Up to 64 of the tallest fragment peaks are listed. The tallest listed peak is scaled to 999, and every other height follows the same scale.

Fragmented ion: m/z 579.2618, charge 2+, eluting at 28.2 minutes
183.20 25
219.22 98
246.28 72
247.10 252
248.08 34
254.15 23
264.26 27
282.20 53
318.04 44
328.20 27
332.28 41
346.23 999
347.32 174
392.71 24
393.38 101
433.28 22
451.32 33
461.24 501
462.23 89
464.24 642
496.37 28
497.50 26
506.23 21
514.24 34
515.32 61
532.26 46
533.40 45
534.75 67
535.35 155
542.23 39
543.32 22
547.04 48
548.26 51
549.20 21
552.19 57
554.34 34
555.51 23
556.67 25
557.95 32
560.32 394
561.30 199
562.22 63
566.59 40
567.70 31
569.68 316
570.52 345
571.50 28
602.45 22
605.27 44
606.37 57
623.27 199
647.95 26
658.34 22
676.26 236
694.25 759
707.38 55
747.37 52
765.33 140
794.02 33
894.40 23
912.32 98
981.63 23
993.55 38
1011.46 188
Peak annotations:
- 246.28: y2 +VQ
- 393.38: y3 +M(ox)
- 464.24: y4 +A
- 535.35: y5 +A
- 606.37: y6 +A
- 707.38: y7 +T
- 451.32: b4
- 552.19: b5 +T
- 623.27: b6 +A
- 694.25: b7 +A
- 765.33: b8 +A
- 912.32: b9 +M(ox)
- 1011.46: b10 +V
- 433.28: b4-H2O
- 605.27: b6-H2O
- 676.26: b7-H2O
- 747.37: b8-H2O
- 894.40: b9-H2O
- 993.55: b10-H2O
- 570.52: prec-H2O(2+)
Candidates:
1. YESATAAAM(ox)VQ | very high, 99%
PTMs: oxidation on M9 | Elemental formula: C48H76N12O19S | Share of listed intensity explained: 44% | Bond coverage: 7 of 10 | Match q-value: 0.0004 | Measured neutral mass: 1156.509 Da | Order not fixed by the main ion series: Y1-A4

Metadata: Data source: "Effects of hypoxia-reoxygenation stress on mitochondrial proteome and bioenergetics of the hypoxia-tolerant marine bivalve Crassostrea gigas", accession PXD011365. The sample was prepared from Magallana gigas. Digest: trypsin. Ion dissociation was performed by CID. Fragments were measured at unit resolution, so match them within 0.5 m/z.